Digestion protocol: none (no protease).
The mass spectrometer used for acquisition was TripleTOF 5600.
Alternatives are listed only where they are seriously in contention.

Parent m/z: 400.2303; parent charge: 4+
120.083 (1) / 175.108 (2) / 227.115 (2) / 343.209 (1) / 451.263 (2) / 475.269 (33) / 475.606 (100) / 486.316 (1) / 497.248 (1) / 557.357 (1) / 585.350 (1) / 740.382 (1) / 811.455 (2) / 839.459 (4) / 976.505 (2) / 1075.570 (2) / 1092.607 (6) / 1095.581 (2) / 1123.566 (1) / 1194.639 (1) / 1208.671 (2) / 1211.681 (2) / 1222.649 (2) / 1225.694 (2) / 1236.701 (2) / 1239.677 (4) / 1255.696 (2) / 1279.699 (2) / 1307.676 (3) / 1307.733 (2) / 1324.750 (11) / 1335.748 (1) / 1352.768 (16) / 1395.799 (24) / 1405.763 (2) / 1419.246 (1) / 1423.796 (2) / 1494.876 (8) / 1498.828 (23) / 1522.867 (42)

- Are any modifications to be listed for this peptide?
  No, none to report.

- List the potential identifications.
  #1 VSRPGRGEPRFIAVG (0.99)

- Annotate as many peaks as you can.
  175.11,y2
1255.70,y12
1498.83,y14
343.21,b3
839.46,b8
1092.61,b10
1239.68,b11
1352.77,b12
1423.80,b13
475.27,b13(3+)
1522.87,b14
1075.57,b10-NH3
1222.65,b11-NH3
811.46,a8
1211.68,a11
1395.80,a13
1494.88,a14
497.25,internal PGRGE
585.35,internal PRFIA
120.08,F immonium

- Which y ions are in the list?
  y2, y12 and y14.

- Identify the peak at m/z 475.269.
  Peak at m/z 475.269, assigned b13(3+): the first 13 residues (VSRPGRGEPRFIA), charge 3+.

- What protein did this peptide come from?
  HLA class I histocompatibility antigen, A alpha chain (HLA-A, P04439), residues 36 to 50.